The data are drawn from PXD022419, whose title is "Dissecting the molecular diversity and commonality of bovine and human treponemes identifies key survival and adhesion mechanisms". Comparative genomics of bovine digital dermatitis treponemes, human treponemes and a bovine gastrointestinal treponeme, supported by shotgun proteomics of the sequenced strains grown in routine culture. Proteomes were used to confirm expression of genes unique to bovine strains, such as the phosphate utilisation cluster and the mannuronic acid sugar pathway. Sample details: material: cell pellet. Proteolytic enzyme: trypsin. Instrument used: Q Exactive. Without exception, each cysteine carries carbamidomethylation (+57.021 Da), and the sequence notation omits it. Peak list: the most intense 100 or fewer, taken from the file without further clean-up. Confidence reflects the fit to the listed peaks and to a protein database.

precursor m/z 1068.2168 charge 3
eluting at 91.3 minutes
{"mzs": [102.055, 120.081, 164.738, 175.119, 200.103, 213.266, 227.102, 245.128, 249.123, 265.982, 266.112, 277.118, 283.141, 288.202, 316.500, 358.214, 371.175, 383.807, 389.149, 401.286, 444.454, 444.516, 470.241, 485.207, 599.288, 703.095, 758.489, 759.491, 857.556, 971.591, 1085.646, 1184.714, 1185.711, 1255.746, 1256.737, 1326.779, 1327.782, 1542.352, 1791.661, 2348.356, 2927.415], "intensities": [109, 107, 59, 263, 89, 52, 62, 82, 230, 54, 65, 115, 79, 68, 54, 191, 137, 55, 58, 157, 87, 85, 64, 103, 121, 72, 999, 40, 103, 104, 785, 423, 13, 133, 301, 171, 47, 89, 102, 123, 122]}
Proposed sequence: EFEPLCVEMEGAAIAQTAAVNNVPFIILR
Confidence in the match: 90%
Not ruled out: nothing close
Chemical formula: C143H228N36O43S2 | Mass error: +2.6 ppm | Matched intensity: 77% | Bond coverage: 11 of 28 | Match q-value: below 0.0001 | Observed mass: 3201.629 Da | Order not shown by the fragments: E1-F2, E3-T17, P24-I26
Assigned peaks:
175.119 → y1
288.202 → y2
401.286 → y3
758.489 → y6
857.556 → y7
971.591 → y8
1085.646 → y9
1184.714 → y10
1255.746 → y11
1326.779 → y12
277.118 → b2
485.207 → b4-H2O
102.055 → a1
249.123 → a2
200.103 → internal-AQ
227.102 → internal-EP
245.128 → internal-PF
358.214 → internal-PFI
371.175 → internal-PLC
389.149 → internal-CVE
470.241 → internal-PLCV
599.288 → internal-PLCVE
120.081 → Imm-F
759.491 → y6+i
1185.711 → y10+i
1327.782 → y12+i